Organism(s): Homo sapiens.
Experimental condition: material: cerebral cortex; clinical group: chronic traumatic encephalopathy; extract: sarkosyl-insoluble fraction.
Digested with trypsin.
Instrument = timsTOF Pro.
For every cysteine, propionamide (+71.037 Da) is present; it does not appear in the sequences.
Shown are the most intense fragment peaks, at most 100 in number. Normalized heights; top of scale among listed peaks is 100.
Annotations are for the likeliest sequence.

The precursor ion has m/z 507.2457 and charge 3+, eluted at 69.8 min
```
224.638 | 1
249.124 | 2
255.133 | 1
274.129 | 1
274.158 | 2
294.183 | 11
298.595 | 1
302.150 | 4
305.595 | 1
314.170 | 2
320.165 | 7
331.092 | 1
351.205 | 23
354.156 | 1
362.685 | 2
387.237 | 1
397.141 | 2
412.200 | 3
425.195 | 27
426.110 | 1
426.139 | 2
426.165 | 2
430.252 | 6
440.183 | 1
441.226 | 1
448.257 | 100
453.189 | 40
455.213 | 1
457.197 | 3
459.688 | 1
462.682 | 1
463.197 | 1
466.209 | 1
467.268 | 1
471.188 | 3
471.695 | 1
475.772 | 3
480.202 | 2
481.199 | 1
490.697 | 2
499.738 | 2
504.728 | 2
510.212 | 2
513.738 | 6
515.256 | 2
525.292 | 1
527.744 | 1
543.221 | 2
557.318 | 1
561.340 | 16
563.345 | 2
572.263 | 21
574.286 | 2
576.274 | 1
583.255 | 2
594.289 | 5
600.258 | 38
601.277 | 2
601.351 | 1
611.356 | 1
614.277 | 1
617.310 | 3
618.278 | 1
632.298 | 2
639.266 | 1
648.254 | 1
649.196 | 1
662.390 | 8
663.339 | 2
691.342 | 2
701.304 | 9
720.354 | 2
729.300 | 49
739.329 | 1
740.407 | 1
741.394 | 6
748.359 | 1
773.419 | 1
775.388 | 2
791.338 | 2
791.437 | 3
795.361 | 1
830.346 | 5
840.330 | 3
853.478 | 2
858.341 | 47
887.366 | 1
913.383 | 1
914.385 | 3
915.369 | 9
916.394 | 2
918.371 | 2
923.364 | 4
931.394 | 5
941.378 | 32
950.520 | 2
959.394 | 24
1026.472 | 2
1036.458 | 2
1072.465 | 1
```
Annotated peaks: [(294.18, "y2"), (351.21, "y3"), (448.26, "y4"), (561.34, "y5"), (662.39, "y6"), (791.44, "y7"), (453.19, "b4"), (600.26, "b5"), (729.30, "b6"), (858.34, "b7"), (959.39, "b8"), (480.20, "b8++"), (1072.47, "b9"), (773.42, "y7-H2O"), (594.29, "y10-NH3++"), (840.33, "b7-H2O"), (941.38, "b8-H2O"), (471.19, "b8-H2O++"), (527.74, "b9-H2O++"), (425.20, "a4"), (572.26, "a5"), (701.30, "a6"), (830.35, "a7"), (931.39, "a8"), (302.15, "int PGF"), (543.22, "int HFEE")]
Ranking:
* (-18.01)-EGFHFEETLPGFK | 75%
Measured neutral mass: 1518.715 Da